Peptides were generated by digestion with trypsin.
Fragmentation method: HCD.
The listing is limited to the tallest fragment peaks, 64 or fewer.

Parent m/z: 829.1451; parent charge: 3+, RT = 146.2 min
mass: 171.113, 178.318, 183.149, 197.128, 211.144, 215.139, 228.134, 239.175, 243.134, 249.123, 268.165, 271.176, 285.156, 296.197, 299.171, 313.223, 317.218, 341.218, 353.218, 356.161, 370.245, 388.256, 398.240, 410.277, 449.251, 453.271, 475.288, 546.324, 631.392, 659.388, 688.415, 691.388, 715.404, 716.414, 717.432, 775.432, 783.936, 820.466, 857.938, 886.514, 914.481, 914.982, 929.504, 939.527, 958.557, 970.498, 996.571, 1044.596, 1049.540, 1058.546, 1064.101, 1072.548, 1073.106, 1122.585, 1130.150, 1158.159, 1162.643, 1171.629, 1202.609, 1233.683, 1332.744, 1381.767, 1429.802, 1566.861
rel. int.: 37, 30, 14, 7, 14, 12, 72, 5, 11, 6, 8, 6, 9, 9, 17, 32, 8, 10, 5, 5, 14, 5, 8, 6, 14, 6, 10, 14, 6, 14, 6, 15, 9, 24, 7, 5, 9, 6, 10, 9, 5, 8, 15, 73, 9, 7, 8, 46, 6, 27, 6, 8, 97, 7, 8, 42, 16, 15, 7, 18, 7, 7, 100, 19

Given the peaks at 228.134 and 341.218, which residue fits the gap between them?
Difference 113.084, in line with leucine or isoleucine (L/I) (residue mass 113.084).

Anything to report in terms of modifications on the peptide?
No, nothing to report.

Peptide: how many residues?
The peptide is 26 residues long.

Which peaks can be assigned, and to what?
y3+ 317.218; y4+ 388.256; y5+ 475.288; y6+ 546.324; y10+ 958.557; y12+ 1162.643; y13+ 1233.683; y14+ 1332.744; y15+ 1429.802; y15++ 715.404; y16+ 1566.861; y16++ 783.936; y19++ 939.527; y21++ 1044.596; y22++ 1073.106; y24++ 1158.159; b2+ 171.113; b3+ 228.134; b4+ 341.218; b5+ 398.240; y4-H2O+ 370.245; y22-H2O++ 1064.101; a4+ 313.223; int PL-CO 183.149; int PV 197.128; int PL 211.144; int TL 215.139; int EL 243.134; int LGP 268.165; int PTLH 449.251; int PLPTLH 659.388

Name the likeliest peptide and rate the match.
#1 AVGLGPLPTLHPVAGFELGIASAGIK [secure, 99%]

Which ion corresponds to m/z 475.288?
The peak at m/z 475.288 is y5+: the last 5 residues (SAGIK), charge 1+.

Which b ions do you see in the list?
b2, b3, b4 and b5.